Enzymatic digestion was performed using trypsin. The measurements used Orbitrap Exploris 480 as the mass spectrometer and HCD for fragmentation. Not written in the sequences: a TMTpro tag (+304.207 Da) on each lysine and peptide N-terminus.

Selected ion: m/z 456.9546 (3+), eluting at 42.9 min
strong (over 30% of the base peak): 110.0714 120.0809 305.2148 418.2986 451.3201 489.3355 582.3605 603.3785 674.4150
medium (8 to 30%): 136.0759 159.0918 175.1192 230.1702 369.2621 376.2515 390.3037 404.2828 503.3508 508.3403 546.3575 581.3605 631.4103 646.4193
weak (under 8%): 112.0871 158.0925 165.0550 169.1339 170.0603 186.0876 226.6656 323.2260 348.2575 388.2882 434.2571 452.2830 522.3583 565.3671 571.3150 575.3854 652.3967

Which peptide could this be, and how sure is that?
1. IANAIMK	99%

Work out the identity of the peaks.
603.3785: b(3), 418.2986: b(1), 451.3201: y(1), 582.3605: y(2), 674.4150: b(4), 305.2148: tag ion, 489.3355: b(2), 390.3037: a(1), 646.4193: a(4), 575.3854: a(3), 186.0876: AN internal, 158.0925: AN-CO internal

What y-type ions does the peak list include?
y1 and y2.

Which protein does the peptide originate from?
Fumarate hydratase, mitochondrial (FH, P07954), residues 116 to 122.

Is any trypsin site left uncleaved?
Missed sites: 0.